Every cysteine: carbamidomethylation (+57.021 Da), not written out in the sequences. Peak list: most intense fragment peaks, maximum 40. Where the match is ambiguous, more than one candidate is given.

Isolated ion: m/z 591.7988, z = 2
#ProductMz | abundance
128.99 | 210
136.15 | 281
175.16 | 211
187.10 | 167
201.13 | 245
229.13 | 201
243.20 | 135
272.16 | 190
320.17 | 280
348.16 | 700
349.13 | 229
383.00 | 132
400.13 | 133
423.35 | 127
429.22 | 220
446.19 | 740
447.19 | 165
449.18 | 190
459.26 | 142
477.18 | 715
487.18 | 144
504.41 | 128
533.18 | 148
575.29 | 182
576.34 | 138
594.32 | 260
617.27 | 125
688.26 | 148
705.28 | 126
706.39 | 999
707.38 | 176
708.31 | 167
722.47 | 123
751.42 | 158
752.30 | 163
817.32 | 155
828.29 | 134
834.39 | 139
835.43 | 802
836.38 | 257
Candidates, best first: {"[-17.0265]-QVHELFPSSR": "99%"}
Modifications: cyclisation to pyroglutamate on the N-terminus; Precursor error: +0.1 ppm; Taxon: Trichodesmium erythraeum; Neutral mass: 1181.583 Da
Assignments: 175.16 is y1+; 320.17 is a3+; 348.16 is b3+; 349.13 is y3+; 429.22 is y4-NH3+; 446.19 is y4+; 447.19 is y4+ isotope; 449.18 is a4+; 459.26 is b4-H2O+; 477.18 is b4+; 575.29 is y5-H2O+; 706.39 is y6+; 707.38 is y6+ isotope; 817.32 is b7-NH3+ or y7-H2O+; 834.39 is b7+; 835.43 is y7+; 836.38 is y7+ isotope

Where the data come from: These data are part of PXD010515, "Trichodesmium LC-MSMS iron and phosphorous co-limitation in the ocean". Sample from Trichodesmium erythraeum IMS101. Sample conditions: strain: IMS101. Proteins were proteolysed with trypsin. Data acquired on Orbitrap Fusion. Low-resolution MS/MS; allow 0.5 m/z on fragment masses.